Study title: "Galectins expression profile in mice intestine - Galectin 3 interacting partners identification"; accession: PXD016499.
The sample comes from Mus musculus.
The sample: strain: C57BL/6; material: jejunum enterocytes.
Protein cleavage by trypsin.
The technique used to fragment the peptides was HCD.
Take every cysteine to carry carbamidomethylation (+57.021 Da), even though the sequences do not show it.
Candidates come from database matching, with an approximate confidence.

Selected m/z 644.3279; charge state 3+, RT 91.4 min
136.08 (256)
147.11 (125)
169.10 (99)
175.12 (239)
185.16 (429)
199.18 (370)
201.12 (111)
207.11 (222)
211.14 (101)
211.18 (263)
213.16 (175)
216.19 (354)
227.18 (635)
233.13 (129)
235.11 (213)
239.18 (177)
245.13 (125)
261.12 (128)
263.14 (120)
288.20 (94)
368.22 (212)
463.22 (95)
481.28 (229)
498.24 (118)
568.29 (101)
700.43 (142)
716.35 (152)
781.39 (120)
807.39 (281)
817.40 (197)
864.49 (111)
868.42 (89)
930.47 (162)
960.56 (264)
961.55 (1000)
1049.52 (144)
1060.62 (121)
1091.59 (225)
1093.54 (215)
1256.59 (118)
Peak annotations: [(136.08, "imm(Y)"), (175.12, "y1"), (185.16, "a2"), (213.16, "b2"), (463.22, "internal-SFVE"), (498.24, "y4"), (716.35, "y6"), (807.39, "y13-H2O++"), (817.40, "y7"), (930.47, "y8"), (1093.54, "y9"), (1256.59, "y10")]
Peptide call: VISFVEYYLTAFHEGR (confidence 0.99)
Mods: none
Chemical formula: C92H131N21O25
Calculated mass: 1929.9625 Da
Mass error: -0.3 ppm
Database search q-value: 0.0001
Species: Mus musculus
Measured neutral mass: 1929.962 Da